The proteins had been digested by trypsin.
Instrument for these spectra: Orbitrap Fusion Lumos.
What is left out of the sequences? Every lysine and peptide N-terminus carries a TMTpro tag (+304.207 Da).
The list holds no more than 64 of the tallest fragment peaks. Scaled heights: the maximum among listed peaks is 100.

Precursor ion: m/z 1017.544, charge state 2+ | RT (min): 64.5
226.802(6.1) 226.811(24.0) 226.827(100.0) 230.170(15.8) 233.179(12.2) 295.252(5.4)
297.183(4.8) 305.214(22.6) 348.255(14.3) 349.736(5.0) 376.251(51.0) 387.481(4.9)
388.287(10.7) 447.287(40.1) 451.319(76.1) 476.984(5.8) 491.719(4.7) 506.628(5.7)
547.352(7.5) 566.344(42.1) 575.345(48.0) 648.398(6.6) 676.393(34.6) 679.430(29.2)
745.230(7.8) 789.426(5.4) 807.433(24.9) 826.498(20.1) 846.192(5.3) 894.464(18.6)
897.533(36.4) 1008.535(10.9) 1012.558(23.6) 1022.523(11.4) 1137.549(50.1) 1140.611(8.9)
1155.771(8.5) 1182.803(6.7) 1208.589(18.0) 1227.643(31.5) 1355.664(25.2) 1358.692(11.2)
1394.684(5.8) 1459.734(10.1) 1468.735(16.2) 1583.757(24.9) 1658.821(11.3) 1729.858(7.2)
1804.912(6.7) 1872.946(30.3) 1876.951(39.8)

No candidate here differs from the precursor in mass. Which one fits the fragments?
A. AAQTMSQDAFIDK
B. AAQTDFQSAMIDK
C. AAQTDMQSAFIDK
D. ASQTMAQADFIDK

Selected: A, AAQTMSQDAFIDK. The b and y ions that match come to 23 for A, 13 for B, 17 for C and 14 for D.

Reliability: 99%
Peaks accounted for: 451.319 y1 | 376.251 b1 | 1137.549 b8 | 575.345 b3 | 566.344 y2 | 447.287 b2 | 897.533 y5 | 676.393 b4 | 1227.643 y8 | 679.430 y3 | 1355.664 b10 | 1583.757 b12 | 807.433 b5 | 1012.558 y6 | 305.214 cleaved tag | 826.498 y4 | 894.464 b6 | 1208.589 b9 | 1468.735 b11 | 348.255 a1 | 1022.523 b7 | 1658.821 y12 | 1358.692 y9 | 1008.535 parent-18^2+ | 1459.734 y10 | 1140.611 y7 | 547.352 a3 | 648.398 a4 | 789.426 b5-18